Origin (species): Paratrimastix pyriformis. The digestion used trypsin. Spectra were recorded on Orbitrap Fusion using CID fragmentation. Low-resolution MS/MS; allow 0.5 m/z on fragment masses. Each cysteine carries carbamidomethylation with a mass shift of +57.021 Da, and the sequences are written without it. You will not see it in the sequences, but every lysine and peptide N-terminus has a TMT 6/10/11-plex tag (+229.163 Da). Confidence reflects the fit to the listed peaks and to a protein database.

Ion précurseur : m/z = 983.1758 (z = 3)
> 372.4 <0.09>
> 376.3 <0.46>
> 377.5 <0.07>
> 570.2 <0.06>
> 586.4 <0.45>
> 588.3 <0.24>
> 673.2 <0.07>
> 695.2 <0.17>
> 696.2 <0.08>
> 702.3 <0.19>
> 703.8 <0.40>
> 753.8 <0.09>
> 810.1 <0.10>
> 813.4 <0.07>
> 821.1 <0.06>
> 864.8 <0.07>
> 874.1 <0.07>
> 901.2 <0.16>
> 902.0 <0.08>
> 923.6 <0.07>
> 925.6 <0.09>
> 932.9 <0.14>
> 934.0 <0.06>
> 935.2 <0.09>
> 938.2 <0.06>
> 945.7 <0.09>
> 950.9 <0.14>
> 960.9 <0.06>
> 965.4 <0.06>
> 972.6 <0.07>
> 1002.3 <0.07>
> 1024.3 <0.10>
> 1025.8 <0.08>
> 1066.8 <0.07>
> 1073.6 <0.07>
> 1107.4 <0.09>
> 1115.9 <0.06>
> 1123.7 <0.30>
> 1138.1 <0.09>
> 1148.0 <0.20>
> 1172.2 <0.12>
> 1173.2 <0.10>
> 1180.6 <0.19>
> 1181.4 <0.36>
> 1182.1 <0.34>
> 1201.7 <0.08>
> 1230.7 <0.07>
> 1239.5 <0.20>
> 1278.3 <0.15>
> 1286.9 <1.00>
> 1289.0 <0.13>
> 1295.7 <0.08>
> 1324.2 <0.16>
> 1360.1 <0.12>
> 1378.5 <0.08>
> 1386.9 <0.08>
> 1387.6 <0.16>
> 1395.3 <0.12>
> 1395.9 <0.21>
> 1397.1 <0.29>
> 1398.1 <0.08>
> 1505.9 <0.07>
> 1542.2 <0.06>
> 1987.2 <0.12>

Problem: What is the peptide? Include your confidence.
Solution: AAVDSVEAYRDVLQQQNENPDK (confidence 99%)

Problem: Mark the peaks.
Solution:
372.4: b2
376.3: y1
377.5: y1 isotope
570.2: y3-H2O
586.4: b4
588.3: y3
673.2: b5
695.2: b11-H2O++ or b11-NH3++
702.3: y4
703.8: b11++
753.8: b12++
810.1: b13++
813.4: y5-H2O
864.8: b14-H2O++
874.1: b14++
901.2: b7
902.0: b7 isotope
938.2: b15++
945.7: y6
972.6: b8
1002.3: b16++
1024.3: y15++
1073.6: y7
1123.7: b18++
1138.1: y17++
1180.6: b19++
1181.4: y18++
1201.7: y8
1239.5: y19++
1286.9: b21++
1289.0: y20++
1324.2: y21++
1505.9: b12

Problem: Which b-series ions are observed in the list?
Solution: b2, b4, b5, b7, b8, b11, b12, b13, b14, b15, b16, b18, b19 and b21.